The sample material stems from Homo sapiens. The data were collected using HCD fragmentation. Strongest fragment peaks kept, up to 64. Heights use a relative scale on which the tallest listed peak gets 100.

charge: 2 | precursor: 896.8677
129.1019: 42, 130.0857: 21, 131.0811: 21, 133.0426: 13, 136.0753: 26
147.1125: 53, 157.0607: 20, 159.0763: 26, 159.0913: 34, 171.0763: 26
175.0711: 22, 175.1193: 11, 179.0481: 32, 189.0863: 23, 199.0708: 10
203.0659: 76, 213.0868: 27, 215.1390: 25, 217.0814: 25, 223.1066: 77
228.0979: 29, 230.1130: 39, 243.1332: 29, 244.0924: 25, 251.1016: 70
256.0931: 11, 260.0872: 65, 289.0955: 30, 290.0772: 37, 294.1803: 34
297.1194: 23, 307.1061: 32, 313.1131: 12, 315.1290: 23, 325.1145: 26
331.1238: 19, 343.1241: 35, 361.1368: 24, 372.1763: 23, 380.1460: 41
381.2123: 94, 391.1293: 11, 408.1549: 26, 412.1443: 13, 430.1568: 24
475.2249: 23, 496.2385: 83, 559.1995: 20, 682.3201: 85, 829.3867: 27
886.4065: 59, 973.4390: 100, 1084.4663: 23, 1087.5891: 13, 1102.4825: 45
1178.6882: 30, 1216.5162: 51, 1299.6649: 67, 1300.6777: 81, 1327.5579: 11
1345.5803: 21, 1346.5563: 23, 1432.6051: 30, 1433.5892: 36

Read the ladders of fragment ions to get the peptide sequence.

The neutral mass calculated from the precursor m/z 896.8677 and charge 2+ is 1791.721 Da.

Here is the y series, read from the C-terminus and starting from water plus a proton (19.018):
y1 147.1125: +128.0947 = K
y2 294.1803: +147.0678 = F
y3 381.2123: +87.0320 = S
y4 496.2385: +115.0262 = D
y5 682.3201: +186.0816 = W
y6 829.3867: +147.0666 = F
y7 886.4065: +57.0198 = G
y8 973.4390: +87.0325 = S
y9 1102.4825: +129.0435 = E
y10 1216.5162: +114.0337 = N
y12 1432.6051: +216.0889 = tentatively D + T, or E + S, order unknown
Subtract the last y ion from the whole peptide (MH+): 360.12 = a stretch of undetermined residues

Here is the b series, read from the N-terminus and starting from a proton (1.007):
b2 203.0659: +202.0586 = tentatively A + M, or D + S, order unknown
b3 260.0872: +57.0213 = G
b4 361.1368: +101.0496 = T

Result: [202.0586 Da]GT[216.0889 Da]NESGFWDSFK, incomplete where a mass is shown.

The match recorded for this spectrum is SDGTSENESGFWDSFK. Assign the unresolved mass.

SD accounts for the 202.0586 gap (calc. 202.059).
SE accounts for the 216.0889 gap (calc. 216.075).
The whole peptide comes to 1791.722 Da, against 1791.721 measured.

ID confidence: 99%
Fragment ions: 129.1019 (y1-H2O), 130.0857 (y1-NH3), 131.0811 (internal GT-CO), 147.1125 (y1), 159.0763 (internal GT), 159.0913 (imm W), 171.0763 (internal TS-H2O), 175.0711 (a2), 189.0863 (internal TS), 199.0708 (internal SE-H2O), 203.0659 (b2), 217.0814 (internal SE), 244.0924 (internal EN), 260.0872 (b3), 294.1803 (y2), 313.1131 (internal SEN-H2O), 331.1238 (internal SEN), 343.1241 (b4-H2O), 361.1368 (b4), 381.2123 (y3), 430.1568 (b5-H2O), 496.2385 (y4), 559.1995 (b6-H2O), 682.3201 (y5), 829.3867 (y6), 886.4065 (y7), 973.4390 (y8), 1084.4663 (y9-H2O), 1102.4825 (y9), 1216.5162 (y10), 1327.5579 (y11-H2O), 1432.6051 (y12)